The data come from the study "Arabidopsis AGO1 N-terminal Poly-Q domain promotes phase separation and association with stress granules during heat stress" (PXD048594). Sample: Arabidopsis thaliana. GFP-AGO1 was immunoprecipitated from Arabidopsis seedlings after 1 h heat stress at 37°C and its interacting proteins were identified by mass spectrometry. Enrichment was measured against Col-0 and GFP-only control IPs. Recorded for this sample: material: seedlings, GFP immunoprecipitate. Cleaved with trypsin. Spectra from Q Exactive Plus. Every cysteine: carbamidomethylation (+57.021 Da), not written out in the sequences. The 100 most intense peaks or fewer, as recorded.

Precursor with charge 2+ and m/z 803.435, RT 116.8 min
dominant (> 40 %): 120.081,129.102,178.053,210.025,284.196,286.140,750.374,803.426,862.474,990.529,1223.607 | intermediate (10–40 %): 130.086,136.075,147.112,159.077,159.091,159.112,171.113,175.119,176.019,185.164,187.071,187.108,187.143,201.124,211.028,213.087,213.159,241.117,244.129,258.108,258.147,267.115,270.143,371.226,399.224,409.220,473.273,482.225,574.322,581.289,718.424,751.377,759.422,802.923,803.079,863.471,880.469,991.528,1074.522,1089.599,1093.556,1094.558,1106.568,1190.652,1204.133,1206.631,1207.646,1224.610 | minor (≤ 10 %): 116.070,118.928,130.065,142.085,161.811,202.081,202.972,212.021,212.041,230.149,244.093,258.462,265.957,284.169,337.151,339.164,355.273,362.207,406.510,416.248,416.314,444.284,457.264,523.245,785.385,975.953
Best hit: LGLVTQCFLTGPATK [99%]
Chemical formula: C72H120N18O21S
Share of listed intensity explained: 20%
Bonds covered: 7 of 14
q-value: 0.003
Measured neutral mass: 1604.855 Da
Residues whose order the peaks leave open: L1-G2, T5-L9, P12-T14
Fragment assignments:
m/z 147.11: y1
m/z 416.25: y4
m/z 473.27: y5
m/z 574.32: y6
m/z 1223.61: y11
m/z 171.11: b2
m/z 284.20: b3
m/z 129.10: y1-H2O
m/z 130.09: y1-NH3
m/z 230.15: y2-H2O
m/z 399.22: y4-NH3
m/z 409.22: y8-NH3++
m/z 120.08: imm(F)
m/z 1224.61: y11 13C